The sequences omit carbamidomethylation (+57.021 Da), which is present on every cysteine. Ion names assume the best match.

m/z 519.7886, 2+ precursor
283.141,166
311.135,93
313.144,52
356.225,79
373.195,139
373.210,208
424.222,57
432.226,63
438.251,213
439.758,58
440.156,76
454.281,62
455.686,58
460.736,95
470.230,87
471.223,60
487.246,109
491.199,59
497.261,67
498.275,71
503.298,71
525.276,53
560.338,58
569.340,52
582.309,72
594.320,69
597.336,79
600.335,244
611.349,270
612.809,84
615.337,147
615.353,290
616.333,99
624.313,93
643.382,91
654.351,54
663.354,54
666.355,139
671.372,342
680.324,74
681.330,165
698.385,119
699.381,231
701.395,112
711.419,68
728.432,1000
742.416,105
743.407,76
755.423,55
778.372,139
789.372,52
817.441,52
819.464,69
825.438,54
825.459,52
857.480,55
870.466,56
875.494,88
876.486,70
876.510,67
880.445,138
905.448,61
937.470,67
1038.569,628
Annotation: 283.141 (a2); 311.135 (b2); 356.225 (internal IKN); 373.210 (y3); 424.222 (b3); 438.251 (y7^2); 470.230 (y4-NH3); 487.246 (y4); 503.298 (internal FIKN); 597.336 (y5-H2O); 615.353 (y5); 666.355 (b5); 728.432 (y6); 857.480 (y7-H2O); 875.494 (y7)
Best hit: YFIKNPEK
Confidence in the match: 0.90
Modifications: none
Formula: C50H75N11O13
Precursor error: +7.8 ppm
Backbone bonds with an ion: 5 of 7
Residues whose order the peaks leave open: P6-K8

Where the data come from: Derived from Flavobacterium johnsoniae. Sample conditions: medium: CYE medium. Digest: trypsin. The mass spectrometer was timsTOF Pro.